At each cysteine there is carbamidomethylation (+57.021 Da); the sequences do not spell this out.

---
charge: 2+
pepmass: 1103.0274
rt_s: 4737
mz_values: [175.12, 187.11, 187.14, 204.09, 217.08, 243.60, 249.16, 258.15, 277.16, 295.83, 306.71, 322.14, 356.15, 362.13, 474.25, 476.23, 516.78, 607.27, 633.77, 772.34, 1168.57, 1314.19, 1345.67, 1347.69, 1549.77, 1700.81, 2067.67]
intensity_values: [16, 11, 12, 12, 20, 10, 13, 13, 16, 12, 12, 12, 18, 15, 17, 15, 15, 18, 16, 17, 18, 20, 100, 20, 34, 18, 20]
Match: LYDTYGFPADLTQLMAEEK
Match confidence: 0.90
Modifications: none
Formula: C100H149N21O33S
Intensity explained: 46%
Peak labels:
mz,ion
217.08,int DT
249.16,a2+
258.15,y2-H2O+
277.16,b2+
322.14,int TYG
476.23,y4+
607.27,y5+
1345.67,y12+
1549.77,y14+

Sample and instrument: enzyme=trypsin. Peptides were fragmented with HCD.